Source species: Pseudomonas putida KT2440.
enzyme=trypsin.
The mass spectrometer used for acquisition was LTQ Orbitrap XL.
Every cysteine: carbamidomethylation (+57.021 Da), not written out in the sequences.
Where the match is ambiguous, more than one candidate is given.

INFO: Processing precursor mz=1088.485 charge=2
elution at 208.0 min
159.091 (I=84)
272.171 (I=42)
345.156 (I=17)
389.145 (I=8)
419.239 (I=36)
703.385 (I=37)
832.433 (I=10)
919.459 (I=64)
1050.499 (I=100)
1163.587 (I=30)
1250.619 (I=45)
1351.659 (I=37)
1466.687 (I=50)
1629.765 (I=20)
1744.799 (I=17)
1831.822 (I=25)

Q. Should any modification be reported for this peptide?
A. No, none to report.

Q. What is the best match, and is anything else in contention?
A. SAWSDYDTSIMSEGGGIFPR
Probability correct: 0.99

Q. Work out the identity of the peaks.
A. 159.091 is imm W, 272.171 is y2, 345.156 is b3, 389.145 is int WSD, 419.239 is y3, 703.385 is y7, 832.433 is y8, 919.459 is y9, 1050.499 is y10, 1163.587 is y11, 1250.619 is y12, 1351.659 is y13, 1466.687 is y14, 1629.765 is y15, 1744.799 is y16, 1831.822 is y17

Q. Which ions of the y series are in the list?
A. y2, y3, y7, y8, y9, y10, y11, y12, y13, y14, y15, y16 and y17.